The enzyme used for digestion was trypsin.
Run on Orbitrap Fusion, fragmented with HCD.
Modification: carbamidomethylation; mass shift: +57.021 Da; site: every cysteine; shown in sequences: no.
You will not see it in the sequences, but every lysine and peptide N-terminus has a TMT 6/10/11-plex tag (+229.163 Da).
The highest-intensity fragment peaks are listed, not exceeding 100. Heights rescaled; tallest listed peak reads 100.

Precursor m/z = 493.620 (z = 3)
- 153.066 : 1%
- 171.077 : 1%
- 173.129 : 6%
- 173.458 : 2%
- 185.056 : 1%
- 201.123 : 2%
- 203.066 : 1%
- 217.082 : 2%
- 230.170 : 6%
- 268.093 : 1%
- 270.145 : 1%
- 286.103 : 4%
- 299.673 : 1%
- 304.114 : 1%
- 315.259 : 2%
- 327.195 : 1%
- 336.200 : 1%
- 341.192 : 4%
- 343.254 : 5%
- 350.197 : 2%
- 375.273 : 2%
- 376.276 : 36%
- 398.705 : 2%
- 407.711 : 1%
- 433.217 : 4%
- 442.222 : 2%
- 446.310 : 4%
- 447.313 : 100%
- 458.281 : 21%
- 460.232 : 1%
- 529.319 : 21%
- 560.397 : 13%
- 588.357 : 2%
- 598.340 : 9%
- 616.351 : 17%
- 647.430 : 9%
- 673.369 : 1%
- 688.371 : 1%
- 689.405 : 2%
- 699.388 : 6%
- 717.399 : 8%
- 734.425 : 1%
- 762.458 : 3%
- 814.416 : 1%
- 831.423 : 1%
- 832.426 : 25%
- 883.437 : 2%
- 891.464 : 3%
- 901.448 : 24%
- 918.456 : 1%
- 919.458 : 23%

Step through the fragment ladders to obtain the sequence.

Precursor neutral mass is 1477.838 Da (m/z 493.620, charge state 3+).

y series, read from the C-terminus, starting from water plus a proton (19.018):
y1 376.276: +357.258 = K(+229.16)
y2 447.313: +71.037 = A
y3 560.397: +113.084 = L/I
y4 647.430: +87.033 = S
y5 762.458: +115.028 = D
Mass difference, last y ion to MH+: 716.39 = residues left unassigned

b series, read from the N-terminus, starting from a proton (1.007):
b1 343.254: +342.247 = L/I with the terminal +229.16
b2 458.281: +115.027 = perhaps D
b3 529.319: +71.038 = A
b4 616.351: +87.032 = S
b5 717.399: +101.048 = T
b6 832.426: +115.027 = D
b7 919.458: +87.032 = S
Subtract the last b ion from the whole peptide (MH+, less water): 541.38 = residues left unassigned

These singly charged ions give only part of the sequence: L(115.027 Da)ASTDSLAK. L is written for L/I.

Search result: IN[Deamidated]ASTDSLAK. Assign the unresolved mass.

115.027 = N[Deamidated] (calculated 115.027)
Peptide mass: 1477.839 Da (calculated).

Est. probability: 99%
Matched peaks:
| m/z | ion |
|---|---|
| 376.276 | y1 +K |
| 447.313 | y2 +A |
| 560.397 | y3 +L |
| 647.430 | y4 +S |
| 762.458 | y5 +D |
| 343.254 | b1 +I |
| 458.281 | b2 +N[Deamidated] |
| 529.319 | b3 +A |
| 616.351 | b4 +S |
| 717.399 | b5 +T |
| 832.426 | b6 +D |
| 919.458 | b7 +S |
| 598.340 | b4-H2O |
| 699.388 | b5-H2O |
| 814.416 | b6-H2O |
| 901.448 | b7-H2O |
| 315.259 | a1 |
| 588.357 | a4 |
| 689.405 | a5 |
| 891.464 | a7 |
| 173.129 | int(SL-CO) |
| 185.056 | int(DS-H2O) |
| 201.123 | int(SL) |
| 203.066 | int(DS) |
| 217.082 | int(TD) |
| 286.103 | int(STD-H2O) |
| 304.114 | int(STD) |
| 230.170 | whole tag |